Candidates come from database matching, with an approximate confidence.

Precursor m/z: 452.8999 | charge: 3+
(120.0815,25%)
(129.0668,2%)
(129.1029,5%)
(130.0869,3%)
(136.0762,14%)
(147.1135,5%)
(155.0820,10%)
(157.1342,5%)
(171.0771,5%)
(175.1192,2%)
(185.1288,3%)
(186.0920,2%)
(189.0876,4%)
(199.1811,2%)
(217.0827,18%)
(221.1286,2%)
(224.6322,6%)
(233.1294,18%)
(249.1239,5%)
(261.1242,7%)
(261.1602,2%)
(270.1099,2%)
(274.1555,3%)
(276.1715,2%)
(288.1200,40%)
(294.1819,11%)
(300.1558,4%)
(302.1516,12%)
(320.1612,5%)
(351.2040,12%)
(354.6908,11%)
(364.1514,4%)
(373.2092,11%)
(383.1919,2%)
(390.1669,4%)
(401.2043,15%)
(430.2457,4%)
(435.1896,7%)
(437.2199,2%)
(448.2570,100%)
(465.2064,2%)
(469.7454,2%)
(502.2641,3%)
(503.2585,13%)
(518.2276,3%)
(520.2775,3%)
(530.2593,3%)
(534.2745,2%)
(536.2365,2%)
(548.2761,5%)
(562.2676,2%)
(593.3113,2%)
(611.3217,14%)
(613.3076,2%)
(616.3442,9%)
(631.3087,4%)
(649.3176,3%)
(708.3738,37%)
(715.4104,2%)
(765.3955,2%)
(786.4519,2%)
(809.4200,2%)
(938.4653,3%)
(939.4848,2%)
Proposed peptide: TDAIFTPYPGFK
ID confidence: almost certain, 99%
Mods: none
Formula: C66H93N13O18
Calculated monoisotopic mass: 1355.6762 Da
Species: Homo sapiens
Observed mass: 1355.678 Da
Marked peaks:
  120.0815 Imm-F
  129.1029 y1-H2O
  130.0869 y1-NH3
  136.0762 Imm-Y
  147.1135 y1
  155.0820 internal PG
  157.1342 internal AI-CO
  185.1288 internal AI
  189.0876 a2
  217.0827 b2
  221.1286 internal FT-CO
  224.6322 y4 2+
  233.1294 internal PY-CO
  249.1239 internal FT
  261.1242 internal PY
  261.1602 internal IF
  270.1099 b3-H2O
  276.1715 y2-H2O
  288.1200 b3
  294.1819 y2
  300.1558 internal DAI
  302.1516 internal PGF
  351.2040 y3
  354.6908 y6 2+
  373.2092 a4
  383.1919 b4-H2O
  401.2043 b4
  430.2457 y4-H2O
  448.2570 y4
  469.7454 y8-H2O 2+
  520.2775 a5
  530.2593 b5-H2O
  548.2761 b5
  562.2676 internal PYPGF
  611.3217 y5
  631.3087 b6-H2O
  649.3176 b6
  708.3738 y6
  809.4200 y7

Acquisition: The analysed material came from Homo sapiens. The sample was digested using trypsin. Fragmentation technique: HCD.